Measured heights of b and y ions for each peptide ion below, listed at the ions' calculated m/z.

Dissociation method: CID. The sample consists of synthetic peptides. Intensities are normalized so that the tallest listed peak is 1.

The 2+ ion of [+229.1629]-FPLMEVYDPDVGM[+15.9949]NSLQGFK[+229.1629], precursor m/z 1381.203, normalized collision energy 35
m/z: 1914.947 Int.: 0.020 "y15+"
m/z: 1815.878 Int.: 0.040 "y14+"
m/z: 1652.815 Int.: 0.050 "y13+"
m/z: 1537.788 Int.: 0.490 "y12+"
m/z: 1535.765 Int.: 0.050 "b11+"
m/z: 1436.697 Int.: 0.140 "b10+"
m/z: 1325.708 Int.: 0.160 "y10+"
m/z: 1226.640 Int.: 0.220 "y9+"
m/z: 1224.617 Int.: 1.000 "b8+"
m/z: 1193.087 Int.: 0.020 "y19++"
m/z: 1169.619 Int.: 0.010 "y8+"
m/z: 1109.590 Int.: 0.120 "b7+"
m/z: 1022.583 Int.: 0.030 "y7+"
m/z: 946.527 Int.: 0.130 "b6+"
m/z: 908.540 Int.: 0.030 "y6+"
m/z: 847.459 Int.: 0.150 "b5+"
m/z: 821.508 Int.: 0.020 "y5+"
m/z: 718.416 Int.: 0.060 "b4+"
m/z: 708.424 Int.: 0.040 "y4+"
m/z: 587.375 Int.: 0.040 "b3+"
m/z: 580.366 Int.: 0.060 "y3+"
m/z: 523.344 Int.: 0.010 "y2+"

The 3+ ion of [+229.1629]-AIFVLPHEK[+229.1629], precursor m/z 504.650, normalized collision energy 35
m/z: 852.514 Int.: 0.020 "y5+"
m/z: 773.512 Int.: 0.800 "b5+"
m/z: 739.430 Int.: 0.310 "y4+"
m/z: 660.428 Int.: 0.510 "b4+"
m/z: 642.377 Int.: 0.210 "y3+"
m/z: 568.837 Int.: 0.100 "b8++"
m/z: 561.360 Int.: 0.130 "b3+"
m/z: 505.318 Int.: 0.020 "y2+"
m/z: 426.761 Int.: 0.050 "y5++"
m/z: 414.291 Int.: 0.040 "b2+"
m/z: 376.276 Int.: 0.230 "y1+"
m/z: 370.219 Int.: 1.000 "y4++"
m/z: 321.692 Int.: 0.340 "y3++"

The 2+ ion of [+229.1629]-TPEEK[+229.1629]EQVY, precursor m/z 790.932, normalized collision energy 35
m/z: 1250.647 Int.: 0.680 "y8+"
m/z: 1172.656 Int.: 0.030 "b6+"
m/z: 1153.594 Int.: 0.010 "y7+"
m/z: 1043.614 Int.: 0.010 "b5+"
m/z: 1024.551 Int.: 0.120 "y6+"
m/z: 895.509 Int.: 0.140 "y5+"
m/z: 700.395 Int.: 0.590 "b8++"
m/z: 686.356 Int.: 0.440 "b4+"
m/z: 650.861 Int.: 1.000 "b7++"
m/z: 625.827 Int.: 0.080 "y8++"
m/z: 586.832 Int.: 0.240 "b6++"
m/z: 557.313 Int.: 0.110 "b3+"
m/z: 522.310 Int.: 0.090 "b5++"
m/z: 512.779 Int.: 0.010 "y6++"
m/z: 331.218 Int.: 0.270 "b1+"

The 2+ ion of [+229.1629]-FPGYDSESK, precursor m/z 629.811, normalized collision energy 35
m/z: 1112.510 Int.: 0.210 "b8+"
m/z: 1025.478 Int.: 0.850 "b7+"
m/z: 896.435 Int.: 0.140 "b6+"
m/z: 882.384 Int.: 0.480 "y8+"
m/z: 809.403 Int.: 1.000 "b5+"
m/z: 785.331 Int.: 0.020 "y7+"
m/z: 728.310 Int.: 0.030 "y6+"
m/z: 694.376 Int.: 0.190 "b4+"
m/z: 565.246 Int.: 0.080 "y5+"
m/z: 531.313 Int.: 0.090 "b3+"
m/z: 474.291 Int.: 0.050 "b2+"
m/z: 450.219 Int.: 0.660 "y4+"
m/z: 393.169 Int.: 0.010 "y7++"
m/z: 377.239 Int.: 0.410 "b1+"
m/z: 363.187 Int.: 0.020 "y3+"
m/z: 234.145 Int.: 0.330 "y2+"
m/z: 225.613 Int.: 0.020 "y4++"